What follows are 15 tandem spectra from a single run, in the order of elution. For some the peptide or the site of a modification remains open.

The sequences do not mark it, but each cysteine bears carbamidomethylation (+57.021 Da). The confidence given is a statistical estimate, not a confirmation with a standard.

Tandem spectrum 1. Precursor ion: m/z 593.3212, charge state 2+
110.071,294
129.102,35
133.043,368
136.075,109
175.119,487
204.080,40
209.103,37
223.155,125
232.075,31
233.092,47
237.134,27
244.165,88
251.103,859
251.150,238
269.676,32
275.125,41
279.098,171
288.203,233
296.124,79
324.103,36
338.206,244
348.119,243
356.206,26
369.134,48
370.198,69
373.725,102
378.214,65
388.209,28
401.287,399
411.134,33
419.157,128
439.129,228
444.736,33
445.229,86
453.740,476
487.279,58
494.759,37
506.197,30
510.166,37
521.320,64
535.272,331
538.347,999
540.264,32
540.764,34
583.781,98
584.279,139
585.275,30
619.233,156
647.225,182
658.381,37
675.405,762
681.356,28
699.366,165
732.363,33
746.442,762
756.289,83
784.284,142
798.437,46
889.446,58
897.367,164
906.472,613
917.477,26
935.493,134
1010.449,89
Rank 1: HLHVPEGATPK - toss-up
Annotation: 110.07 -> Imm-H | 129.10 -> y1-H2O+ | 223.16 -> a2+ | 244.17 -> y2+ | 251.15 -> b2+ | 370.20 -> b3-H2O+ | 388.21 -> b3+ | 487.28 -> b4+ | 681.36 -> y7-H2O+ | 699.37 -> y7+ | 798.44 -> y8+ | 917.48 -> y9-H2O+ | 935.49 -> y9+

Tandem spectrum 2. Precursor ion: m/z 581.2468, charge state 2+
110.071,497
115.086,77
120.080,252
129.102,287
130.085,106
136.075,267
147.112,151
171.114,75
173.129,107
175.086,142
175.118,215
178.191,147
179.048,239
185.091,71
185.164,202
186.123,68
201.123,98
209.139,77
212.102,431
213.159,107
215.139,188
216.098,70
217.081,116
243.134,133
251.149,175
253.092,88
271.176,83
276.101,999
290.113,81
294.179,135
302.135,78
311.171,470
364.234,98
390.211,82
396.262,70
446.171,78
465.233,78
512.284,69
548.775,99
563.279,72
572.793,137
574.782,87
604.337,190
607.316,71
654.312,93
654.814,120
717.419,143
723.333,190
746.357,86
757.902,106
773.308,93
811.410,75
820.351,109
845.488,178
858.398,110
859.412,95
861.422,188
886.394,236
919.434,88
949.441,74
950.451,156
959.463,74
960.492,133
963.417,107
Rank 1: LHLDEDYPC - near certain
PTMs: only the fixed ones; Cleavage: one end was not made by the enzyme
Annotation: 110.07 -> Imm-H | 136.08 -> Imm-Y | 179.05 -> y1+ | 251.15 -> b2+ | 276.10 -> y2+ | 364.23 -> b3+ | 723.33 -> b6+ | 858.40 -> a7+ | 886.39 -> b7+

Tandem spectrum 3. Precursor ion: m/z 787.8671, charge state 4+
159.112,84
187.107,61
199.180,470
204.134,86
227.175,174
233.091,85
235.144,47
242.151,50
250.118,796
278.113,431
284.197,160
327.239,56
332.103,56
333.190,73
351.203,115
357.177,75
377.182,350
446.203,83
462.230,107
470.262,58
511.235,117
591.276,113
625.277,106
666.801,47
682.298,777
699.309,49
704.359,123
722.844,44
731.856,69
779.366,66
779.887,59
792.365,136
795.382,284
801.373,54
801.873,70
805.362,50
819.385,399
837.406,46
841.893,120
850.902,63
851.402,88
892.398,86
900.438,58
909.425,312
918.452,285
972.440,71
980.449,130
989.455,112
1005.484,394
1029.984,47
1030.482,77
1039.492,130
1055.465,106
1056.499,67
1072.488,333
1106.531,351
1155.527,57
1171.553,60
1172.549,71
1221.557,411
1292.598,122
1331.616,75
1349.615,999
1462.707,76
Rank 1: NYVSVNGATAHPHIENDGTVYNIGNCFGK - very likely
PTMs: only the fixed ones; Cleavage: one end was not made by the enzyme
Annotation: 187.11 -> y2-NH3+ | 204.13 -> y2+ | 250.12 -> a2+ | 278.11 -> b2+ | 332.10 -> GNC internal | 333.19 -> y3-H2O+ | 351.20 -> y3+ | 357.18 -> IEN internal | 377.18 -> b3+ | 446.20 -> b4-H2O+ | 511.24 -> y4+ | 625.28 -> y5+ | 682.30 -> y6+ | 795.38 -> y7+ | 892.40 -> y8-NH3+ | 909.43 -> y8+ | 980.45 -> b19-H2O++ | 989.46 -> b19++ | 1029.98 -> b20-H2O++ | 1030.48 -> b20-NH3++ | 1055.47 -> y9-NH3+ | 1072.49 -> y9+ | 1171.55 -> y10+ | 1172.55 -> y21++ | 1331.62 -> b13-NH3+

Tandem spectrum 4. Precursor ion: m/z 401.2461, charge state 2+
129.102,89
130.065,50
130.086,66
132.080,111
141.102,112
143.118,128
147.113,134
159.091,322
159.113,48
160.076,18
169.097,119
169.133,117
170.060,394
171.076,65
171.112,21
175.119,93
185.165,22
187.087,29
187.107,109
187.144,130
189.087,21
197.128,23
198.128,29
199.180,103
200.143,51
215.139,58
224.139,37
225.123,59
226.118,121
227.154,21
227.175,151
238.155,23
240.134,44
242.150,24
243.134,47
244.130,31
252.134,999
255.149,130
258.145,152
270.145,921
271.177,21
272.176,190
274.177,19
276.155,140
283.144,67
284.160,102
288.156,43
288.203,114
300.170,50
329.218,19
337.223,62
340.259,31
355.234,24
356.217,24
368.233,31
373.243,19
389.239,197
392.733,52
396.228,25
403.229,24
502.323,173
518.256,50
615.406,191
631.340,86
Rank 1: WLISIGL - toss-up
Annotation: 159.09 -> Imm-W | 171.11 -> y2-H2O+ | 272.18 -> a2+ | 300.17 -> b2+ | 389.24 -> y4+ | 392.73 -> p-NH3++ | 502.32 -> y5+ | 615.41 -> y6+

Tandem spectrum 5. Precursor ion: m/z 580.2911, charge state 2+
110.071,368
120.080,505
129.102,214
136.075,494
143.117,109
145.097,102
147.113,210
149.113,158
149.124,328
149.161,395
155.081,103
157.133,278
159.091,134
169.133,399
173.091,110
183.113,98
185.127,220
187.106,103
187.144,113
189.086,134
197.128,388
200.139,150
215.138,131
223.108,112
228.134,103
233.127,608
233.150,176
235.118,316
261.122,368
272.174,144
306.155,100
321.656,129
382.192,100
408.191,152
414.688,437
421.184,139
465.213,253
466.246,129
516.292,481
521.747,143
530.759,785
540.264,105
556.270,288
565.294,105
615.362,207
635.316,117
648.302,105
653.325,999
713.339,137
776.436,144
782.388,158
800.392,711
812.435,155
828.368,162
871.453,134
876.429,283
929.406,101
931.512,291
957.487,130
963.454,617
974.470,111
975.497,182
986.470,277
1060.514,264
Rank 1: VPYFPHADTI - near certain
PTMs: none; Cleavage: one end was not made by the enzyme
Annotation: 110.07 -> Imm-H | 120.08 -> Imm-F | 136.08 -> Imm-Y | 169.13 -> a2+ | 197.13 -> b2+ | 215.14 -> y2-H2O+ | 233.13 -> PY-CO internal | 233.15 -> y2+ | 235.12 -> PH internal | 261.12 -> PY internal | 306.16 -> PHA internal | 408.19 -> PYF internal | 421.18 -> PHAD internal | 530.76 -> y9++ | 556.27 -> y5+ | 635.32 -> y6-H2O+ | 653.33 -> y6+ | 713.34 -> PYFPHA internal | 782.39 -> y7-H2O+ | 800.39 -> y7+ | 963.45 -> y8+ | 1060.51 -> y9+

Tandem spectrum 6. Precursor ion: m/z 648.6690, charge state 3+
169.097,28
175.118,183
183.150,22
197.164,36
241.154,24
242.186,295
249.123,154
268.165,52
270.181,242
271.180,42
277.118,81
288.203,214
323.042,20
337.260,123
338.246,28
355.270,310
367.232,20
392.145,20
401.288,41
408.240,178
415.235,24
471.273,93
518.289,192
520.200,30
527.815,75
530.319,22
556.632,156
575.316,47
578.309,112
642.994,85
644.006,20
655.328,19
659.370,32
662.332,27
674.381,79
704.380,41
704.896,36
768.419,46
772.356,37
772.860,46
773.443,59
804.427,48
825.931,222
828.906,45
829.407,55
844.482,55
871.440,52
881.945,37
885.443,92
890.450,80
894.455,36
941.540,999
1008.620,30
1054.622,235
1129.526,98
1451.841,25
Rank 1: FEDQIRPQDREELLR - near certain
PTMs: none; Cleavage: one end was not made by the enzyme
Annotation: 175.12 -> y1+ | 249.12 -> a2+ | 277.12 -> b2+ | 288.20 -> y2+ | 392.15 -> b3+ | 401.29 -> y3+ | 408.24 -> y6++ | 518.29 -> y12+++ | 520.20 -> b4+ | 556.63 -> y13+++ | 578.31 -> y9++ | 642.99 -> p-NH3+++ | 659.37 -> y5+ | 768.42 -> y12-NH3++ | 772.36 -> b12++ | 772.86 -> b12++ isotope | 825.93 -> y13-NH3++ | 828.91 -> b13++ | 829.41 -> b13++ isotope | 885.44 -> b14++ | 890.45 -> y14-NH3++ | 1129.53 -> b9+

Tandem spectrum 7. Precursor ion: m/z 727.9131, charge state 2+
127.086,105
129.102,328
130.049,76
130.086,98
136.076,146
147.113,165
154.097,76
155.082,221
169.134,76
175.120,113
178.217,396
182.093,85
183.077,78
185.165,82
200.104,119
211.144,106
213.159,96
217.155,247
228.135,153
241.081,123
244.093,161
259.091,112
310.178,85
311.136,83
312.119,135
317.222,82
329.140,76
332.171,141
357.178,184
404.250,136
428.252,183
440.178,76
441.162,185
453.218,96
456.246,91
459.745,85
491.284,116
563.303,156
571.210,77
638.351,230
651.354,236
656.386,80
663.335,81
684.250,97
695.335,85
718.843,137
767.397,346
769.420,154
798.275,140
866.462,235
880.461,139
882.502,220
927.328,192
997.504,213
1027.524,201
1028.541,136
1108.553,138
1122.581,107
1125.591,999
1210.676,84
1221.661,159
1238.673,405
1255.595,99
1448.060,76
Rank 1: VKAEVQNLGGELVV - likely
Annotation: 211.14 -> b2-NH3+ | 217.16 -> y2+ | 228.14 -> LGG internal | 244.09 -> GGE internal | 357.18 -> EVQ internal | 428.25 -> b4+ | 563.30 -> b11++ | 638.35 -> b6-NH3+ | 769.42 -> b7+ | 882.50 -> b8+ | 1125.59 -> b11+ | 1210.68 -> a12+ | 1238.67 -> b12+

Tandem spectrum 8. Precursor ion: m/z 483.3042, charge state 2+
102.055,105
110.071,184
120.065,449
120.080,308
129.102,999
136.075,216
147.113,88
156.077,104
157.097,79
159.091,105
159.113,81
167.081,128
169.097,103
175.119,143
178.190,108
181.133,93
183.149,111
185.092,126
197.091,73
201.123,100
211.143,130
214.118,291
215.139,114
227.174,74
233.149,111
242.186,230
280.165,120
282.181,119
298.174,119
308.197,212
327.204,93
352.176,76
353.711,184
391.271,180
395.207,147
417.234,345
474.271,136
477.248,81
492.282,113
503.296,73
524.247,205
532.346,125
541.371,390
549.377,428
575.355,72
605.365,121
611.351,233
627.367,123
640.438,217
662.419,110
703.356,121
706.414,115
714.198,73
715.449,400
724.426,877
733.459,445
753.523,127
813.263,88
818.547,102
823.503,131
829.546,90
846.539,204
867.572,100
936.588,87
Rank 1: KLPPLPSLT - near certain
PTMs: none; Cleavage: one end was not made by the enzyme
Annotation: 102.06 -> y1-H2O+ | 120.07 -> y1+ | 215.14 -> y2-H2O+ | 233.15 -> y2+ | 242.19 -> b2+ | 280.17 -> LPS-H2O internal | 298.17 -> LPS internal | 308.20 -> LPP internal | 417.23 -> y4+ | 492.28 -> PPLPS internal | 532.35 -> b5-NH3+ | 549.38 -> b5+ | 605.37 -> PPLPSL internal | 627.37 -> y6+ | 706.41 -> y7-H2O+ | 715.45 -> b7-H2O+ | 724.43 -> y7+ | 733.46 -> b7+ | 818.55 -> a8+ | 846.54 -> b8+

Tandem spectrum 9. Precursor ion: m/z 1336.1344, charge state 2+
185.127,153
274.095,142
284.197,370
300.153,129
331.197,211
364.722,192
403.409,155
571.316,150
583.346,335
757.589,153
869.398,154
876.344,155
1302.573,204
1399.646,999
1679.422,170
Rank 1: ALVIGEVTSGGCQPPQTYHVDDTNL - toss-up
Annotation: 185.13 -> b2+ | 284.20 -> b3+ | 300.15 -> IGE internal | 583.35 -> b6+ | 1302.57 -> y11+ | 1399.65 -> y12+

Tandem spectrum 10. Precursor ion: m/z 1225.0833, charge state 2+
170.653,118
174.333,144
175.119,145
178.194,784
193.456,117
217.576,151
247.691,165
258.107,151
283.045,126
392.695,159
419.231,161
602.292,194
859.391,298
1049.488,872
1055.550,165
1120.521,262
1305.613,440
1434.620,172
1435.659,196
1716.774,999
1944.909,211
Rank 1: FLGTSGGLPGQEGQAPSGFEDLER - very likely
PTMs: none; Cleavage: one end was not made by the enzyme
Annotation: 175.12 -> y1+ | 258.11 -> QE internal | 419.23 -> b4+ | 602.29 -> b7-H2O+ | 1049.49 -> y9+ | 1120.52 -> y10+ | 1305.61 -> y12+ | 1716.77 -> y16+

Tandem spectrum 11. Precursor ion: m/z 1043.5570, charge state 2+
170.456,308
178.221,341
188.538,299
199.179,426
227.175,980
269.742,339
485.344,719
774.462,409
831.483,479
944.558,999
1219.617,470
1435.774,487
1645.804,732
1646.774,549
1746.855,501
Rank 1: LLLTDDQDEVLGGMTPLKK - very likely
PTMs: none; Cleavage: one end was not made by the enzyme
Annotation: 199.18 -> a2+ | 227.18 -> b2+ | 485.34 -> y4+ | 944.56 -> y9+ | 1645.80 -> y15+ | 1746.86 -> y16+

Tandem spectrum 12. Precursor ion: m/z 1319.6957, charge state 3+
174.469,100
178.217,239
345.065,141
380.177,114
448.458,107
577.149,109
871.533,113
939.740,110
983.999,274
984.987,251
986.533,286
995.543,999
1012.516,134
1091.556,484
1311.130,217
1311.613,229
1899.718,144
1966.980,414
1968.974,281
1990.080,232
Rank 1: LVQDAYLSRPGRALAHQLGLAEDEDVLFTVFAQGQK isolated at M+1 - toss-up
Annotation: 984.00 -> y18++ | 986.53 -> b18-H2O++ | 995.54 -> b18++ | 1966.98 -> y18+ | 1990.08 -> b18+

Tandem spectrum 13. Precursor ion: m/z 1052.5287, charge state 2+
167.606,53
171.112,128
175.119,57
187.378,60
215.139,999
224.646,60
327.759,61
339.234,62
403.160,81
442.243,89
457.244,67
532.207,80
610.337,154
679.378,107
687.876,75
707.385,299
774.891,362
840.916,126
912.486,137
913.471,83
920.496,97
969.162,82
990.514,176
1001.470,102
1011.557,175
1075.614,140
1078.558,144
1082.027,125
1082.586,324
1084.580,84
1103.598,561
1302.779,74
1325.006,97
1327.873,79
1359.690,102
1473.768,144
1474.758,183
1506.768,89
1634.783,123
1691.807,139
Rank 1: SAQLGLHPWLPSAM[Oxidation]EGPTPV - very likely
PTMs: oxidation on M14; Cleavage: one end was not made by the enzyme
Annotation: 215.14 -> y2+ | 403.16 -> PSAM[Oxidation] internal | 457.24 -> b5+ | 532.21 -> PSAM[Oxidation]E internal | 707.39 -> b7+ | 990.51 -> b9+ | 1001.47 -> y10+ | 1103.60 -> b10+ | 1634.78 -> b15+ | 1691.81 -> b16+

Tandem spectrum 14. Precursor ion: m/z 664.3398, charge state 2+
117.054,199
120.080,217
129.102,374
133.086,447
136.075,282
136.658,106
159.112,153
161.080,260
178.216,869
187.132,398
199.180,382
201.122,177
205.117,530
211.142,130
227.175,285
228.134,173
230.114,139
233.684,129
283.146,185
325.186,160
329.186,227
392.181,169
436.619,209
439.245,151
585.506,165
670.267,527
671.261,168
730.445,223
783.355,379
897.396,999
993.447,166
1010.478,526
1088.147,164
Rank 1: CPSPPMINLISV - very likely
PTMs: only the fixed ones; Cleavage: one end was not made by the enzyme
Annotation: 205.12 -> y2+ | 670.27 -> b6+ | 783.36 -> b7+ | 897.40 -> b8+ | 993.45 -> b9-NH3+ | 1010.48 -> b9+

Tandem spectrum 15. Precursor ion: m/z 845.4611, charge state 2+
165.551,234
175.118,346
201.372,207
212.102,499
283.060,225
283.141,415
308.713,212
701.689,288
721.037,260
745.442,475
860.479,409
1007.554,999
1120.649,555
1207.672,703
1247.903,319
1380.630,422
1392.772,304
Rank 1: ISPNASLFDAVSSLIR - very likely
PTMs: none; Cleavage: one end was not made by the enzyme
Annotation: 175.12 -> y1+ | 212.10 -> PN internal | 283.14 -> PNA internal | 745.44 -> y7+ | 860.48 -> y8+ | 1007.55 -> y9+ | 1120.65 -> y10+ | 1207.67 -> y11+ | 1392.77 -> y13+

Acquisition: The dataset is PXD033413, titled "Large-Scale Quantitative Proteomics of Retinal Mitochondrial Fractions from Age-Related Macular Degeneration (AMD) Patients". Species of origin: Homo sapiens. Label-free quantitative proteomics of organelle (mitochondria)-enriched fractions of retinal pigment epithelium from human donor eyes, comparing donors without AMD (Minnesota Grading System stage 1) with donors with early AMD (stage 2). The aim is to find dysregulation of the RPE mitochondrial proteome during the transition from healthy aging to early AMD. The sample: material: retinal pigment epithelium, organelle-enriched fraction; clinical group: early AMD (Minnesota Grading System stage 2). Cleaved with trypsin. Which instrument? Orbitrap Fusion Lumos.